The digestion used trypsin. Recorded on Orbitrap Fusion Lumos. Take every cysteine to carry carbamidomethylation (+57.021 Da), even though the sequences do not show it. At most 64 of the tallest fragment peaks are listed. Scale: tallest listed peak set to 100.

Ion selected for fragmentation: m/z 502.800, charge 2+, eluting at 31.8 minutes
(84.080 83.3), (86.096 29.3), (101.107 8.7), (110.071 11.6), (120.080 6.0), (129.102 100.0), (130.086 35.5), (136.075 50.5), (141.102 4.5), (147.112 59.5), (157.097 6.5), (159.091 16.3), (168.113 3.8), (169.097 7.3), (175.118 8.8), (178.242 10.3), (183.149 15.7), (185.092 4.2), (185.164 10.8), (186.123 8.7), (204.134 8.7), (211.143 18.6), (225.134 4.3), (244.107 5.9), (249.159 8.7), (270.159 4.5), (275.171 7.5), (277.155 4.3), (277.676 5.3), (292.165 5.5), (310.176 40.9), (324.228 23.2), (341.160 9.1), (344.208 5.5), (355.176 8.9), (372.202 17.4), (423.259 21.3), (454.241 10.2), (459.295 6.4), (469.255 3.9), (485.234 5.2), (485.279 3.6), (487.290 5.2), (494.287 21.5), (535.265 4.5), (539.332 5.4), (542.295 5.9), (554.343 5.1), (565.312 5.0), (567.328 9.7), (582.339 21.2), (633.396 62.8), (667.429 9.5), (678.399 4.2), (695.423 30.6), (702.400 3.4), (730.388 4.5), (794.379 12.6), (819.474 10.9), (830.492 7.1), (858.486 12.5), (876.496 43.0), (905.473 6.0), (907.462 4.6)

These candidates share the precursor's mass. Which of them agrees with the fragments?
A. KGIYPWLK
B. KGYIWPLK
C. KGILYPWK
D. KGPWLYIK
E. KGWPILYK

E; KGWPILYK. Matched b and y ions: 5 for A, 5 for B, 5 for C, 8 for D and 12 for E.

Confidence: almost certain, 99%
Identified fragments:
| m/z | ion |
|---|---|
| 84.080 | Imm-K-NH3 |
| 86.096 | Imm-L/I |
| 101.107 | a1 |
| 129.102 | y1-H2O |
| 130.086 | y1-NH3 |
| 136.075 | Imm-Y |
| 147.112 | y1 |
| 159.091 | Imm-W |
| 168.113 | b2-H2O |
| 169.097 | b2-NH3 |
| 183.149 | internal PI-CO |
| 186.123 | b2 |
| 211.143 | internal PI |
| 244.107 | internal GW |
| 249.159 | internal LY-CO |
| 277.155 | internal LY |
| 292.165 | y2-H2O |
| 310.176 | y2 |
| 324.228 | internal PIL |
| 341.160 | internal GWP |
| 344.208 | a3 |
| 355.176 | b3-NH3 |
| 372.202 | b3 |
| 423.259 | y3 |
| 454.241 | internal GWPI |
| 469.255 | b4 |
| 487.290 | internal PILY |
| 494.287 | prec-NH3²⁺ |
| 554.343 | a5 |
| 565.312 | b5-NH3 |
| 582.339 | b5 |
| 633.396 | y5 |
| 667.429 | a6 |
| 678.399 | b6-NH3 |
| 695.423 | b6 |
| 819.474 | y6 |
| 830.492 | a7 |
| 858.486 | b7 |
| 876.496 | y7 |